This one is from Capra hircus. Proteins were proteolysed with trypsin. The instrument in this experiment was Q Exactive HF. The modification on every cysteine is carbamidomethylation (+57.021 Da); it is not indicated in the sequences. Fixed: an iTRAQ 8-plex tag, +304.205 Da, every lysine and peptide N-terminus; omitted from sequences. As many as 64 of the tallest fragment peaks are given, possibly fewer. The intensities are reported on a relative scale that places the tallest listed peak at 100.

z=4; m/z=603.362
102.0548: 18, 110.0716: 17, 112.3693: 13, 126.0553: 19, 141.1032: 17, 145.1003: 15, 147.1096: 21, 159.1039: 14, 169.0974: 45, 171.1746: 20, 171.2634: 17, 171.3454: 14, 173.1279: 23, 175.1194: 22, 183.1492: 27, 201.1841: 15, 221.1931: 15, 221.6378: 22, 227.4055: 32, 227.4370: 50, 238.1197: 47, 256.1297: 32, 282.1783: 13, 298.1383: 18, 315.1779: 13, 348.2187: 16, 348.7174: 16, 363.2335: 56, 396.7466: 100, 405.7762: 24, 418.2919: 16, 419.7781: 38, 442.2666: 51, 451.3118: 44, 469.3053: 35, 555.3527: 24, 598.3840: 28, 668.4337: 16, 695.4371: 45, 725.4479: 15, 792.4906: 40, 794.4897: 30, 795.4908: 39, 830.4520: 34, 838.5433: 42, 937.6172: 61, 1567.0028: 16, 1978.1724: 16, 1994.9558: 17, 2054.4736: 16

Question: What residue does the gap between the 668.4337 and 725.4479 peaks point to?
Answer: A gap of 57.0142 fits glycine (G), residue mass 57.0215.

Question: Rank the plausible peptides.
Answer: HIIGLVPASISEPPPFK
Est. probability: 0.99

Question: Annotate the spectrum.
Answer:
m/z 451.3118: y1
m/z 598.3840: y2
m/z 695.4371: y3
m/z 348.2187: y3(2+)
m/z 792.4906: y4
m/z 396.7466: y4(2+)
m/z 442.2666: b1
m/z 221.6378: b1(2+)
m/z 555.3527: b2
m/z 668.4337: b3
m/z 725.4479: b4
m/z 363.2335: b4(2+)
m/z 838.5433: b5
m/z 419.7781: b5(2+)
m/z 937.6172: b6
m/z 469.3053: b6(2+)
m/z 169.0974: internal-PA
m/z 256.1297: internal-PAS
m/z 102.0548: Imm-E
m/z 110.0716: Imm-H

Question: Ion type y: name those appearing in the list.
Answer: y1, y2, y3 and y4.

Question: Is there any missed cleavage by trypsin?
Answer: Zero.

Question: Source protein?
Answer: E3 ubiquitin-protein ligase MYCBP2 (MYCBP2, A0A452EGZ1), residues 1047 to 1063; it is shared, with other genes numbering 1.